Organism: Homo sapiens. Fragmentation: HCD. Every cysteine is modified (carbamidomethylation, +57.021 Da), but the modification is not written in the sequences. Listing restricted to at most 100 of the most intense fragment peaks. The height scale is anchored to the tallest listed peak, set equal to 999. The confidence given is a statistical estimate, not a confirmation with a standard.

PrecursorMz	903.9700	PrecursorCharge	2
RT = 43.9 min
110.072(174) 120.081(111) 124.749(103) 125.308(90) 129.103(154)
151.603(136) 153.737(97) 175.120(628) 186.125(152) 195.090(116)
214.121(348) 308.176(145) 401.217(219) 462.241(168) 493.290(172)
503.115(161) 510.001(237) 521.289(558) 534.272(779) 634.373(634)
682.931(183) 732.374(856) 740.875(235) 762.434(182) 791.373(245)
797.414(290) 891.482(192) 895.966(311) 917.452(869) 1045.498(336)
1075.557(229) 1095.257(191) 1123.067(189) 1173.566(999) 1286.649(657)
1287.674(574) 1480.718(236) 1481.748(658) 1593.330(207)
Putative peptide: NVLGHLQQGGAPTPFDR (secure)
PTMs: none | Mass error: +4.5 ppm | Matched intensity: 68% | Source protein: ATP-dependent 6-phosphofructokinase, liver type (PFKL, P17858) | Protein positions: 656-672 | Observed mass: 1805.925 Da
Labelled peaks:
175.120 → y1+
534.272 → y4+
732.374 → y6+
917.452 → y9+
1045.498 → y10+
1173.566 → y11+
1286.649 → y12+
1480.718 → y14+
740.875 → y14++
797.414 → y15++
214.121 → b2+
521.289 → b5+
634.373 → b6+
762.434 → b7+
1075.557 → b11+
186.125 → a2+
493.290 → a5+
195.090 → internal GH
308.176 → internal LGH
110.072 → immonium H
120.081 → immonium F